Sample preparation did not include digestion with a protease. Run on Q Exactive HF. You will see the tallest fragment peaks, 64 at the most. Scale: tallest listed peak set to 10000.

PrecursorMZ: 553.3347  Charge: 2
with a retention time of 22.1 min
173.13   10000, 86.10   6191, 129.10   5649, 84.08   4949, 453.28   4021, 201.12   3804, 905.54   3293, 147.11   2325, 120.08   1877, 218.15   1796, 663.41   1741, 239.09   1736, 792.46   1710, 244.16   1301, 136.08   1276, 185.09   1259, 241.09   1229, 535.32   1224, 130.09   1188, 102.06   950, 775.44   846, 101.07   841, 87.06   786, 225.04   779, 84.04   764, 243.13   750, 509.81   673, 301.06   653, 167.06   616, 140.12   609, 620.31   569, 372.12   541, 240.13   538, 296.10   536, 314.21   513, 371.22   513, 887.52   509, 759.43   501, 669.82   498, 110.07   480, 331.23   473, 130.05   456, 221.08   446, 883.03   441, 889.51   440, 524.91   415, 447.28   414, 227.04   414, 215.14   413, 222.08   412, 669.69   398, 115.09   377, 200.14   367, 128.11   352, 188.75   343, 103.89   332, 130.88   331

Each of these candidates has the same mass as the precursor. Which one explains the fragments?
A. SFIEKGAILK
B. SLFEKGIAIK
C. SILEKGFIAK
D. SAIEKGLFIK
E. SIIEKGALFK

Option C, SILEKGFIAK.

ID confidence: 99%
What each peak is:
173.13 a_2
86.10 imm L/I
129.10 y_1-H2O
84.08 imm K-NH3
453.28 y_8^2+
201.12 b_2
905.54 y_8
147.11 y_1
120.08 imm F
218.15 y_2
663.41 y_6
792.46 y_7
535.32 y_5
130.09 y_1-NH3
102.06 imm E
775.44 b_7
84.04 imm E-H2O
243.13 int. LE
509.81 y_9^2+
314.21 b_3
887.52 y_8-H2O
331.23 y_3
215.14 int. LE-CO
200.14 y_2-H2O